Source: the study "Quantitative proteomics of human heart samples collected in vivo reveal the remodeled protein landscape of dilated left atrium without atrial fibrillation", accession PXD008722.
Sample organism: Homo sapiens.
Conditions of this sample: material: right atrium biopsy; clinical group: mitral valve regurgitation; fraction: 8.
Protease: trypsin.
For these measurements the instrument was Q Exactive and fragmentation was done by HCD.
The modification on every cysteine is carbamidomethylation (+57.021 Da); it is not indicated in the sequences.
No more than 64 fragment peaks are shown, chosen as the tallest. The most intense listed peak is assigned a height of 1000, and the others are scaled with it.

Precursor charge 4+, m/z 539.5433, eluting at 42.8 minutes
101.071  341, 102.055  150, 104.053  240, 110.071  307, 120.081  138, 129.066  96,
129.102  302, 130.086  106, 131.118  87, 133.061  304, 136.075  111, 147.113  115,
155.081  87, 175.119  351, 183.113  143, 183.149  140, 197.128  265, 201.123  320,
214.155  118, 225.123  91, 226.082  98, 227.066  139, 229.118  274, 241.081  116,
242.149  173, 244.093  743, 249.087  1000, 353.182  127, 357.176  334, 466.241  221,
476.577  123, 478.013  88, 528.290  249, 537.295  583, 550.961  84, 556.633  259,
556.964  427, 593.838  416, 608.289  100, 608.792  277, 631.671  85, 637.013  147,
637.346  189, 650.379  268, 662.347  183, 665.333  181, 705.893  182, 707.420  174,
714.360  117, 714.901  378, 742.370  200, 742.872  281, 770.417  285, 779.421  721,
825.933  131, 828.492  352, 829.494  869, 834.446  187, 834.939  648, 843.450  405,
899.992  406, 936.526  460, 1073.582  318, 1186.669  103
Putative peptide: IDQLQEELLHTQLKYQR, 0.99
Chemical formula: C95H155N27O30; Theoretical neutral mass: 2154.1433 Da; Mass error: +0.4 ppm; Matched intensity: 55%; Backbone bonds with an ion: 12 of 16; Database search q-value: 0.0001; From protein: Dynamin-like GTPase OPA1, mitochondrial (OPA1, O60313); Residues: 215-231; Observed mass: 2154.144 Da; Order not fixed by the main ion series: I1-D2, T11-Q12, L13-K14, Y15-Q16
Peak assignments: internal-DQ (244.093); y12++ (779.421); y13-NH3++ (834.939); y8++ (537.295); y7 (936.526); y9++ (593.838); y14++ (899.992); y13++ (843.450); y11++ (714.901); y1 (175.119); imm Q (101.071); b3 (357.176); a2 (201.123); y8 (1073.582); imm H (110.071); y12-H2O++ (770.417); b2 (229.118); y10++ (650.379); y8-H2O++ (528.290); y3 (466.241); y13-H2O++ (834.446); y11-H2O++ (705.893); y5 (707.420); internal-QL (242.149); imm E (102.055); internal-QL-CO (214.155); imm Y (136.075); y9 (1186.669)